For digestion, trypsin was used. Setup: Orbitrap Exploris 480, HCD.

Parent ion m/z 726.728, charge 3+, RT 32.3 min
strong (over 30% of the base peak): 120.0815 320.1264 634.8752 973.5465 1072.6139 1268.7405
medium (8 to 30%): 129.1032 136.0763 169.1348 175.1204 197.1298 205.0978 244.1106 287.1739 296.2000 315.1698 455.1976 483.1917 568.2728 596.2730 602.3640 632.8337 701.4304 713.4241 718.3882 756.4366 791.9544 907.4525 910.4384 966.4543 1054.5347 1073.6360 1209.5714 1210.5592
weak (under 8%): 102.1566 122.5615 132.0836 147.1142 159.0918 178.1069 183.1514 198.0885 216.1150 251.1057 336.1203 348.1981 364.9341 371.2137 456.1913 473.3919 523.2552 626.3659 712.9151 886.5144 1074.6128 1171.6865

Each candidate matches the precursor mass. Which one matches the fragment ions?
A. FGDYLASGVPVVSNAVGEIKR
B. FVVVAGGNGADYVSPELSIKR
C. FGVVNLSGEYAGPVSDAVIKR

A

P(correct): 99%
Ion assignments: 120.0815 = imm F, 136.0763 = imm Y, 169.1348 = int(VP-CO), 175.1204 = y1, 197.1298 = int(VP), 205.0978 = b2, 296.2000 = int(VPV), 315.1698 = int(ASGV), 320.1264 = b3, 336.1203 = int(GDY), 455.1976 = a4, 483.1917 = b4, 596.2730 = b5, 602.3640 = y5, 626.3659 = y12-NH3²⁺, 634.8752 = y12²⁺, 701.4304 = y6, 712.9151 = y14²⁺, 756.4366 = y15²⁺, 791.9544 = y16²⁺, 886.5144 = y8, 910.4384 = b9, 973.5465 = y9, 1072.6139 = y10, 1171.6865 = y11, 1268.7405 = y12